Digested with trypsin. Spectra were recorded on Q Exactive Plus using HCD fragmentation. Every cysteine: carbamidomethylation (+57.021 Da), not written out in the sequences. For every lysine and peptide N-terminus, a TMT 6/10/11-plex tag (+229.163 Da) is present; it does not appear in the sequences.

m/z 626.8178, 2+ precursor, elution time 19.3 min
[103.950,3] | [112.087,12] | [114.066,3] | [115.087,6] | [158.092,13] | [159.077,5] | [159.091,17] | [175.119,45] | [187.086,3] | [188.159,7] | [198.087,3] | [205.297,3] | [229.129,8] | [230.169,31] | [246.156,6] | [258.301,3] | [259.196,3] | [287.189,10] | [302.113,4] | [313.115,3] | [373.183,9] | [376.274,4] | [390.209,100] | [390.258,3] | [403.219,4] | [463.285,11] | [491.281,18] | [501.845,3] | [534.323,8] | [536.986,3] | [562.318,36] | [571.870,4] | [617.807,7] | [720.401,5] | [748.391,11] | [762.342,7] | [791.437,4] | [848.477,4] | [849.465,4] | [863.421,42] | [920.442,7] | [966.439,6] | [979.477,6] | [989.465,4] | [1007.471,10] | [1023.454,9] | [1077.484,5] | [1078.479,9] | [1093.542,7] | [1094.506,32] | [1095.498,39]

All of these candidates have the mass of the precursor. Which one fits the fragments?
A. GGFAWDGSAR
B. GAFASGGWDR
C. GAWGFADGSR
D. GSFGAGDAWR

A, GGFAWDGSAR. The b and y ions that match come to 12 for A, 4 for B, 4 for C and 3 for D.

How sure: 99%
Fragment matches:
Imm-R-NH3 112.09
y1-NH3 158.09
internal SA 159.08
Imm-W 159.09
y1 175.12
y2-NH3 229.13
whole tag 230.17
y2 246.16
a1 259.20
b1 287.19
internal WD 302.11
y4-NH3 373.18
y4 390.21
a3 463.29
b3 491.28
a4 534.32
b4 562.32
p-H2O++ 617.81
a5 720.40
b5 748.39
y7 762.34
b6 863.42
b7 920.44
y9 966.44
a8 979.48
b8-H2O 989.47
b8 1007.47